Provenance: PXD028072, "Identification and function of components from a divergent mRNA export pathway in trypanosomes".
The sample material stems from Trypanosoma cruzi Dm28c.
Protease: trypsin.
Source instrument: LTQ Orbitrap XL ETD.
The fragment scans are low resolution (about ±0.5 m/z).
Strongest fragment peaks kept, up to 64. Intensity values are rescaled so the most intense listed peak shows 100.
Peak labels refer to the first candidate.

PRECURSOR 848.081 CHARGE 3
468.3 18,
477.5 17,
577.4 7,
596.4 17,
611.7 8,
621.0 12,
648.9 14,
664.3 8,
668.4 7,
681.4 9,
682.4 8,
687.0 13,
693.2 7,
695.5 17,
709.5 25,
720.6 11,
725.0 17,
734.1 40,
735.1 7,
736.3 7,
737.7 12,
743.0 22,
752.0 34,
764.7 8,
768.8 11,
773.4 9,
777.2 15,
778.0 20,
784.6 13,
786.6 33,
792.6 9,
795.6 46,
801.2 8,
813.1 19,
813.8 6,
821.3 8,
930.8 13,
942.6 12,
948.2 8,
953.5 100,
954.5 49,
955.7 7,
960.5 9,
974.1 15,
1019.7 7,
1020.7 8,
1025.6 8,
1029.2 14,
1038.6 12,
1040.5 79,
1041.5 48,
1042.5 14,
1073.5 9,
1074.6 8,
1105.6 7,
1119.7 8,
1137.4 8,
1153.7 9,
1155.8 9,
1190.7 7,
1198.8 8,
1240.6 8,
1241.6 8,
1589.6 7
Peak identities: 953.5 (y8), 1040.5 (y9), 954.5 (y8 isotope), 1041.5 (y9 isotope), 795.6 (b16^2), 752.0 (b15^2), 786.6 (b16-H2O^2), 709.5 (y6), 743.0 (b15-H2O^2), 468.3 (y4), 695.5 (b14^2), 596.4 (y5), 477.5 (y8^2), 974.1 (b19^2), 1029.2 (b20-H2O^2), 621.0 (y11^2), 942.6 (b9), 1153.7 (y10), 1073.5 (b10), 664.3 (b7-H2O), 1240.6 (y11), 801.2 (y15^2), 1119.7 (b21^2), 1241.6 (y11 isotope), 1198.8 (b23^2), 1589.6 (b16)
Candidate: AHAITTSPYMGGDSLSPFLQYASK
Conf.: secure
Elemental formula: C114H172N28O36S
Calculated monoisotopic mass: 2541.2210 Da
Bond coverage: 11 of 23
Neutral mass: 2541.221 Da
Order not fixed by the main ion series: A1-Y9, G11-D13, P17-F18, A22-S23